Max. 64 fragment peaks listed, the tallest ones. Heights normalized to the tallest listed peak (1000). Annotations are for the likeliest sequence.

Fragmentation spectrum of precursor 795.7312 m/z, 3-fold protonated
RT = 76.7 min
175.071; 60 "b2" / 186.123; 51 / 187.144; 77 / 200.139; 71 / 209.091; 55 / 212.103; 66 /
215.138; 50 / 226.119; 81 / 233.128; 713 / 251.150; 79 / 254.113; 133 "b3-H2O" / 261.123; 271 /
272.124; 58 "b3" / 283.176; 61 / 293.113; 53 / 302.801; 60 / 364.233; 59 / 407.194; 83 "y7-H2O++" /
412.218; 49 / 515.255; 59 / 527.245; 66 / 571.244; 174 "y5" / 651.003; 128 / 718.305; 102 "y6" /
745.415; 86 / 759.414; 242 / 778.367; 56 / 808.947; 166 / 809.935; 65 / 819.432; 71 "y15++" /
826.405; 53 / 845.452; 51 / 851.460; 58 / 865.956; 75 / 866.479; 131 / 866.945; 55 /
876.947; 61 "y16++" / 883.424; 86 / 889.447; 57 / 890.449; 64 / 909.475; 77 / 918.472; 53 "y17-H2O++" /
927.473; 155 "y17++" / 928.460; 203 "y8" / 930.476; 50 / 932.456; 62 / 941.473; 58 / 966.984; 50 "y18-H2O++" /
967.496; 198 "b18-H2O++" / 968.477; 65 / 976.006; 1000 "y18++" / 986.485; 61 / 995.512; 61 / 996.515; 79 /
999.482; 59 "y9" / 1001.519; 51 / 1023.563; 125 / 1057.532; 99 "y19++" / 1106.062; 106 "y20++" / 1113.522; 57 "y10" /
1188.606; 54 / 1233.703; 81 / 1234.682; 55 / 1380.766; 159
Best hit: SSPYPTDVARVVNAPIFHVNSD 0.99
Monoisotopic mass: 2384.1761 Da
Error: -1.8 ppm
Explained intensity: 39%
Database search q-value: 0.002
Source protein: 2-oxoglutarate dehydrogenase complex component E1 (Ogdh, Q60597)
Location: 457-478
Protein's organism: Mus musculus
Precursor neutral mass: 2384.172 Da
Peptide ends: one end was not made by the enzyme
Order taken from the database: V8-V12, P15-I16, H18-D22

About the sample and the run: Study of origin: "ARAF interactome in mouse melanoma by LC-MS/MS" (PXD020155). Source organism: Mus musculus. Sample conditions: strain: NRAS-mutated mouse melanoma cells; material: cultured melanoma cells; medium: HAM F-12 with 10% fetal bovine serum; extract: anti-ARAF immunoprecipitation, on-bead tryptic digest. The proteins were cleaved with trypsin. Setup: Q Exactive HF-X, HCD.